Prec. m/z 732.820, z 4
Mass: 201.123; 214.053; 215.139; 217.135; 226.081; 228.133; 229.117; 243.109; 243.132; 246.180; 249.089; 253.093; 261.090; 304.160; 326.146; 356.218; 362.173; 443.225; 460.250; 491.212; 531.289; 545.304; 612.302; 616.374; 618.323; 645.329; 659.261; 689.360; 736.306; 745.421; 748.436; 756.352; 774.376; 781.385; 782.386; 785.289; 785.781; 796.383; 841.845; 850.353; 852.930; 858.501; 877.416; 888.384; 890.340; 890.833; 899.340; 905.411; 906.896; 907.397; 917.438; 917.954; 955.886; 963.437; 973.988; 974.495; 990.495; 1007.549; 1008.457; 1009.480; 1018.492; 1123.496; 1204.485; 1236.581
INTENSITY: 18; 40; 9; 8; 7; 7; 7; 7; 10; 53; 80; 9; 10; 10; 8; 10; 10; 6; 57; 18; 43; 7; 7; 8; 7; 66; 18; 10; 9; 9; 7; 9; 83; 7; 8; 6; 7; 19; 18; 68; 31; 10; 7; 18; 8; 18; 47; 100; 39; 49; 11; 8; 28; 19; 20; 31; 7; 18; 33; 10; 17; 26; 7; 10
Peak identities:
- 304.16: y2
- 460.25: y4
- 531.29: y5
- 645.33: y6
- 774.38: y7
- 905.41: y8
- 1018.49: y9
- 659.26: b5
- 785.29: b12++
- 841.85: b13++
- 899.34: b14++
- 955.89: b15++
- 443.23: y4-NH3
- 756.35: y7-H2O
- 888.38: y8-NH3
- 736.31: b12-H3PO4++
- 850.35: b14-H3PO4++
- 890.34: b14-H2O++
- 890.83: b14-NH3++
- 906.90: b15-H3PO4++
- 963.44: b16-H3PO4++
- 201.12: int DL-CO
- 228.13: int AGV
- 229.12: int DL
- 243.11: int NAG
- 261.09: int ME
- 907.40: b15-H3PO4++ isotope
ID: EREEDDRLS[+79.9663]EDDLDLLMENAGVER
Certainty: 80%
Not ruled out: anything else [20%]
Precursor neutral mass: 2927.251 Da

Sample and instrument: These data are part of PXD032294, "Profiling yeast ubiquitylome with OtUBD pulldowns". Organism: Saccharomyces cerevisiae. Sample details: material: whole cell lysate, affinity pulldown eluate; medium: YPD; time: mid-exponential phase. Protein cleavage by trypsin. Source instrument: Q Exactive.